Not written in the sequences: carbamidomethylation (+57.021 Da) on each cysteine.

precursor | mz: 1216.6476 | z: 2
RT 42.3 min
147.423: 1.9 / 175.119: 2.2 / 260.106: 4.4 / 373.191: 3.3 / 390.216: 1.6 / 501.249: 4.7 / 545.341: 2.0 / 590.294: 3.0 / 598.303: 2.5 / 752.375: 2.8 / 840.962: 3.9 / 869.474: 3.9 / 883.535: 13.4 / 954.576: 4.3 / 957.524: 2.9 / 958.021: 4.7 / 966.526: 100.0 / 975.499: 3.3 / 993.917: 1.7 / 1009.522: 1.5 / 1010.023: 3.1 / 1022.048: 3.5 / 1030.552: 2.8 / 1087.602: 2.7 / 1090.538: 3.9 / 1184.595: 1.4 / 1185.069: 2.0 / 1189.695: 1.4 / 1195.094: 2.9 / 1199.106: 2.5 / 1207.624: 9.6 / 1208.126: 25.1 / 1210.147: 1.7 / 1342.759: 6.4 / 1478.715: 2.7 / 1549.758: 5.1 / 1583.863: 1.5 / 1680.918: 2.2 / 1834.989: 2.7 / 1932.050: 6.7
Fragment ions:
966.526: y20(2+)
1208.126: precursor-NH3(2+)
883.535: y8
1932.050: y20
1342.759: y13
1549.758: b16
958.021: y20-NH3(2+)
501.249: b4
260.106: b2
954.576: y9
869.474: y18(2+)
1090.538: b11
840.962: y17(2+)
1022.048: y21-NH3(2+)
373.191: b3
957.524: y20-H2O(2+)
1030.552: y21(2+)
752.375: b7
1834.989: y19
1478.715: b15
598.303: b5
1680.918: y17
175.119: y1
545.341: y5
1583.863: y16
Ranking: {"VCLQPPGPPGSPGPHAPQLGSLLR": 0.99}
Modified residues: only the fixed ones
Molecular formula: C108H174N32O30S
Monoisotopic mass: 2431.2794 Da
Cleavages seen: 12 of 23
Precursor neutral mass: 2431.281 Da

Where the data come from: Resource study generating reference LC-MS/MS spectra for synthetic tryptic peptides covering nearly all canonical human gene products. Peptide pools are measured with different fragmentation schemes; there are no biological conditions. Fragmentation mode: HCD. Material: synthetic peptides.